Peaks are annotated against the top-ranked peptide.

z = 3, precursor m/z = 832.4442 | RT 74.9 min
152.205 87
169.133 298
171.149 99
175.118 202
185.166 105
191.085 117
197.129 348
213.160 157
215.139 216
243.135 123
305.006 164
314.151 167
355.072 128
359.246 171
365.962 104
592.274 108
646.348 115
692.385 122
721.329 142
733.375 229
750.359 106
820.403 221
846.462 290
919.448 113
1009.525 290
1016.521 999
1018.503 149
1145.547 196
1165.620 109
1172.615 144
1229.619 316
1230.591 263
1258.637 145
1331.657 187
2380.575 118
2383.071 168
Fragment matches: 175.12 y1; 692.39 b7-18; 721.33 y6; 820.40 y7; 919.45 y8; 1016.52 y9; 1145.55 y10; 1258.64 y11
Match: AQKPVADALTLELEPVVEANMTR (confidence 90%)
Modified residues: none; Mass error: +0.3 ppm; Share of listed intensity explained: 31%; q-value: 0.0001; Precursor neutral mass: 2494.311 Da

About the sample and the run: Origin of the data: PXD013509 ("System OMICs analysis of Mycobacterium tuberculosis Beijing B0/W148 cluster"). Biological source: Mycobacterium tuberculosis. Digestion was done with trypsin. Measurements were performed with Q Exactive as the instrument.